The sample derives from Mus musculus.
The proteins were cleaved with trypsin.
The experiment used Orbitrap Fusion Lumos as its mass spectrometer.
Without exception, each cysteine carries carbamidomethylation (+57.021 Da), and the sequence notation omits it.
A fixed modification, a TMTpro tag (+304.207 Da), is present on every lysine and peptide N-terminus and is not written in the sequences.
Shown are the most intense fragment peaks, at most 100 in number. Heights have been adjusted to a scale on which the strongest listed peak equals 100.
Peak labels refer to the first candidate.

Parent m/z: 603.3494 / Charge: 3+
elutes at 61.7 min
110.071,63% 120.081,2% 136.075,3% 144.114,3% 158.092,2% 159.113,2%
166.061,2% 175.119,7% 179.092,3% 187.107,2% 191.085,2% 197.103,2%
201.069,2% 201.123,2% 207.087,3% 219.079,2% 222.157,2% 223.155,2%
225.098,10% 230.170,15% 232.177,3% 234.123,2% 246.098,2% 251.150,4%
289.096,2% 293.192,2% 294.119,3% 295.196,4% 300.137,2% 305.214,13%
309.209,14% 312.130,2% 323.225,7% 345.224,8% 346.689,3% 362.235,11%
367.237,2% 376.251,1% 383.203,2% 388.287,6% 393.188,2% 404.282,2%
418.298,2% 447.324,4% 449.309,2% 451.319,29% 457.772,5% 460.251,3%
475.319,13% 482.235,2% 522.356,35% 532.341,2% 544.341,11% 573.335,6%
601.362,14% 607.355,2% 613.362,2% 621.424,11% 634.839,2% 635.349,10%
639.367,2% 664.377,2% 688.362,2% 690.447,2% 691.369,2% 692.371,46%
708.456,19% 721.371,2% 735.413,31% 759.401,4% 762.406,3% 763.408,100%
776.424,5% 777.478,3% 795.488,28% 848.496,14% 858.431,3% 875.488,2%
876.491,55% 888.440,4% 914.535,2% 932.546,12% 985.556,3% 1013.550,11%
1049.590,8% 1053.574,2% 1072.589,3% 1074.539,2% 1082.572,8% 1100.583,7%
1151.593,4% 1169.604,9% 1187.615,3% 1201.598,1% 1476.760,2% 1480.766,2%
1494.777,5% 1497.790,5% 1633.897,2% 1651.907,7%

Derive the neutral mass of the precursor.
By the relation M = (m/z − 1.00728) × 3, M is 1807.026 Da.

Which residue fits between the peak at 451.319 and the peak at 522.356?
The peaks are 71.037 apart, matching alanine (A) with residue mass 71.037.

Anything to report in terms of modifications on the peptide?
No, nothing to report.

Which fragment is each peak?
110.071 immonium H, 159.113 internal SV-28, 187.107 internal SV, 197.103 internal HS-28, 207.087 internal HS-18, 223.155 internal IH-28, 225.098 internal HS, 251.150 internal IH, 289.096 internal CGA, 294.119 internal HSS-18, 305.214 tag ion, 312.130 internal HSS, 362.235 b1, 447.324 a2, 451.319 y1, 457.772 y6-18^2+, 475.319 b2, 522.356 y2, 607.355 a3, 621.424 y3, 634.839 b10-18^2+, 635.349 b3, 664.377 a4, 690.447 y4-18, 692.371 b4, 708.456 y4, 735.413 a5, 763.408 b5, 777.478 y5-18, 795.488 y5, 848.496 a6, 876.491 b6, 914.535 y6-18, 932.546 y6, 985.556 a7, 1013.550 b7, 1072.589 a8, 1082.572 b8-18, 1100.583 b8, 1169.604 b9-18, 1187.615 b9

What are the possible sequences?
1. GLCGAIHSSVAK, almost certain, 99%

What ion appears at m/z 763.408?
m/z 763.408 is assigned as b5, that is, the first 5 residues (GLCGA), charge 1+.